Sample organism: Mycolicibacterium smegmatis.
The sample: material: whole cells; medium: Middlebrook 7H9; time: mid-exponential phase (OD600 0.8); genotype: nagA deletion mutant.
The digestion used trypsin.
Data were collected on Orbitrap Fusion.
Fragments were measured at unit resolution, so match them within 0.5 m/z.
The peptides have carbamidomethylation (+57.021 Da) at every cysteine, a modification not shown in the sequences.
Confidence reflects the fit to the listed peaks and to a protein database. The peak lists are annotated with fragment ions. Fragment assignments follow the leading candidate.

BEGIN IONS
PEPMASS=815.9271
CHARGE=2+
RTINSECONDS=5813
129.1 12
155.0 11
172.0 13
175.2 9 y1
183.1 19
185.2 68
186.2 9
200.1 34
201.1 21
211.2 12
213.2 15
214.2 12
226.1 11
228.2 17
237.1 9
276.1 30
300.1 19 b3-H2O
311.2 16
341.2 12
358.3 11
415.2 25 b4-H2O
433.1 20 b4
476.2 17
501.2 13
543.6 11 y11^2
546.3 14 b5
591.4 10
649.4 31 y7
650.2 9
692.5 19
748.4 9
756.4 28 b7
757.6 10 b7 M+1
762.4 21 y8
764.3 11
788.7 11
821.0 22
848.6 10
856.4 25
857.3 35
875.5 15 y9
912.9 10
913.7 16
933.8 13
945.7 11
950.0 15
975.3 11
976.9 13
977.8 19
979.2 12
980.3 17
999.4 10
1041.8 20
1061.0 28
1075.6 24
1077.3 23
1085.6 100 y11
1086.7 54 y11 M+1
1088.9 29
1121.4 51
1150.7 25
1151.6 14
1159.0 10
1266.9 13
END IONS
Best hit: EGMDIPLLIGGATTSR (90%)
Elemental formula: C69H119N19O24S
Calculated mass: 1629.8396 Da
Error: +0.0 ppm
Bonds covered: 6 of 15
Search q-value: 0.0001
Source protein: Methionine synthase (metH, A0QZX6)
Protein's organism: Mycolicibacterium smegmatis
Observed mass: 1629.840 Da